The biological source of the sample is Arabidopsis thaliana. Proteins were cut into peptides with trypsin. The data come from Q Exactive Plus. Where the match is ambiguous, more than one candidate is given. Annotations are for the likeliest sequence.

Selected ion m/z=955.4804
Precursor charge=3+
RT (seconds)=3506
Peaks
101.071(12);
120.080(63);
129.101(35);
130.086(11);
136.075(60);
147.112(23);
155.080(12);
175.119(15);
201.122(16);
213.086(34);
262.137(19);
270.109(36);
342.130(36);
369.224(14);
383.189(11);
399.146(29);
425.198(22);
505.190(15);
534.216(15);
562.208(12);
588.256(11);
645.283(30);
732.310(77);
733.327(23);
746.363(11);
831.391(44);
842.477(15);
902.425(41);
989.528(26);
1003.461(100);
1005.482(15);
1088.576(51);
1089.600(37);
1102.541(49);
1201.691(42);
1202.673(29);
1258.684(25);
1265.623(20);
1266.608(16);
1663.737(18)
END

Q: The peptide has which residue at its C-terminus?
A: It is lysine (K).

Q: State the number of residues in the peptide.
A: 26 amino acid residues.

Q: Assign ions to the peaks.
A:
| m/z | ion |
|---|---|
| 147.11 | y1 |
| 262.14 | y2 |
| 425.20 | y3 |
| 588.26 | y4 |
| 645.28 | y5 |
| 732.31 | y6 |
| 831.39 | y7 |
| 902.43 | y8 |
| 1003.46 | y9 |
| 1102.54 | y10 |
| 1265.62 | y11 |
| 1663.74 | y15 |
| 842.48 | b8 |
| 989.53 | b9 |
| 1088.58 | b10 |
| 1201.69 | b11 |
| 1258.68 | b12 |
| 129.10 | y1-H2O |
| 130.09 | y1-NH3 |
| 155.08 | int GP |
| 201.12 | int VT |
| 213.09 | int PD |
| 270.11 | int GPD |
| 383.19 | int LGPD |
| 399.15 | int GPDE |
| 505.19 | int PDEY |
| 120.08 | imm(F) |
| 136.08 | imm(Y) |

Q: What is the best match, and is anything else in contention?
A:
1. KTLLGAEEFVLGPDEYVTAVSGYYDK	firm

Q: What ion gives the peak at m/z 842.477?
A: The identity of the m/z 842.477 peak is b8: the first 8 residues (KTLLGAEE), charge 1+.

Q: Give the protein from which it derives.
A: Jacalin-related lectin 35 (JAL35, O04309), residues 362 to 387 (shared; other genes: 5).

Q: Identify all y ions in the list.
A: y1, y2, y3, y4, y5, y6, y7, y8, y9, y10, y11 and y15.

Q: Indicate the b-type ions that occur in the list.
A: b8, b9, b10, b11 and b12.